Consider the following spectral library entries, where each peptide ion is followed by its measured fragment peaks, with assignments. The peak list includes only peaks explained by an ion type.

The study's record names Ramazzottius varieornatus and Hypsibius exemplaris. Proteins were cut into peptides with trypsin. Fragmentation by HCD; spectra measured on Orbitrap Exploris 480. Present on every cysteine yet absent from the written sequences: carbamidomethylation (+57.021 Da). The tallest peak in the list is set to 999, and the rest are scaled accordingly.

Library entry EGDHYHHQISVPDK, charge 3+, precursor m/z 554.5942
169.060,50 [b2-18]
213.086,230 [internal-PD]
262.141,199 [y2]
266.123,84 [internal-HQ]
301.128,63 [internal-HY]
341.181,150 [y3-18]
359.192,999 [y3]
384.719,74 [y7-18^2+]
421.149,93 [b4-18]
429.666,45 [b7-18^2+]
438.678,91 [b7^2+]
439.153,68 [b4]
462.252,258 [y8^2+]
493.694,358 [b8-18^2+]
502.704,282 [b8^2+]
545.287,146 [y5]
548.588,380 [p-18^3+]
550.245,114 [b9-18^2+]
559.244,122 [b9^2+]
584.214,128 [b5-18]
593.755,395 [b10-18^2+]
602.759,105 [b10^2+]
612.316,72 [y10^2+]
643.288,121 [b11-18^2+]
658.383,139 [y6]
711.283,108 [a6]
721.270,156 [b6-18]
739.285,207 [b6]
769.406,58 [y7-17]
786.435,117 [y7]
858.328,129 [b7-18]
876.341,105 [b7]
923.488,51 [y8]
Match confidence: high, 99%

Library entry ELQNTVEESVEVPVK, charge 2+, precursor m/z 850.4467
169.133,63 [internal-VP-28]
197.129,226 [internal-VP]
215.139,274 [a2]
216.098,59 [internal-NT]
225.124,115 [b2-18]
242.150,106 [internal-LQ]
243.109,132 [internal-QN]
243.137,82 [b2]
246.180,59 [y2]
343.234,999 [y3]
353.183,142 [b3-18]
356.193,68 [internal-LQN]
371.193,127 [b3]
442.304,177 [y4]
568.272,217 [b5-18]
569.267,99 [b5-17]
571.350,137 [y5]
586.280,72 [b5]
667.344,86 [b6-18]
670.418,65 [y6]
720.367,111 [y13-18^2+]
720.872,118 [y13-17^2+]
757.450,167 [y7]
869.450,51 [y8-17]
886.490,255 [y8]
997.523,61 [y9-18]
1015.531,788 [y9]
1114.599,364 [y10]
1215.652,273 [y11]
1311.696,49 [y12-18]
1312.677,93 [y12-17]
1329.686,355 [y12]
1440.718,59 [y13-17]
1457.748,50 [y13]
Match confidence: fairly high, 90%